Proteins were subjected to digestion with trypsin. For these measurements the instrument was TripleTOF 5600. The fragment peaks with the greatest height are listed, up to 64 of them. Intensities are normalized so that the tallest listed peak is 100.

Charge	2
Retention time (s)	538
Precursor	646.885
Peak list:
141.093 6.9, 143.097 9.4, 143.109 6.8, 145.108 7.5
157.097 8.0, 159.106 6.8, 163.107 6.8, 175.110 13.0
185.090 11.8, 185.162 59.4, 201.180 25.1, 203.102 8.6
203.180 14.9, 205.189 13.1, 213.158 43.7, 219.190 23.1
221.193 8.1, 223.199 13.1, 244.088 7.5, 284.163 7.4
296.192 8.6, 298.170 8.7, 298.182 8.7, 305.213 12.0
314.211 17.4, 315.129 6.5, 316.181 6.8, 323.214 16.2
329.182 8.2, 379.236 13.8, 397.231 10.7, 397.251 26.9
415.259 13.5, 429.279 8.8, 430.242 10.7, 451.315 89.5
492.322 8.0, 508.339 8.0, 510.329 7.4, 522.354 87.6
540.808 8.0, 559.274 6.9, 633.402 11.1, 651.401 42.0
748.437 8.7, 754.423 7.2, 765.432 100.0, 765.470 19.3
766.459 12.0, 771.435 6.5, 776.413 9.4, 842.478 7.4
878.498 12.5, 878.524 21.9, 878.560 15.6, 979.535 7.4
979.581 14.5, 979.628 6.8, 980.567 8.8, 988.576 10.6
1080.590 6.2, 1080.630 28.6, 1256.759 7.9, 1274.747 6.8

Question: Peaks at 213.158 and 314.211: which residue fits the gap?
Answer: gap=101.053; residue=threonine (T); residue mass=101.048

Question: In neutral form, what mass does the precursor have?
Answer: 1291.755 Da, from (m/z − 1.00728) × 2.

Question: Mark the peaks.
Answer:
ion	m/z
internal TT-CO	175.110
a2	185.162
internal TT	203.102
b2	213.158
b3-H2O	296.192
whole tag	305.213
b3	314.211
internal NEA	315.129
internal TLN	329.182
b4-H2O	397.251
b4	415.259
y1	451.315
b5-H2O	510.329
y2	522.354
y7^2	540.808
y3-H2O	633.402
y3	651.401
y4	765.432
b7	771.435
b8	842.478
y5	878.524
y6	979.581
y7	1080.630

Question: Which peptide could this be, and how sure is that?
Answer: IVTTLNEAK[iTRAQ8plex] (confident, 99%)

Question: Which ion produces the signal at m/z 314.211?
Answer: m/z 314.211 is labelled b3, which refers to the first 3 residues (IVT), charge 1+.

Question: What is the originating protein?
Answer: Triosephosphate isomerase (Ahy_A08g039181, A0A445BVJ1), residues 23 to 31 (not unique: other genes encoding it, 1).

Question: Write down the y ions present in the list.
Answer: y1, y2, y3, y4, y5, y6 and y7.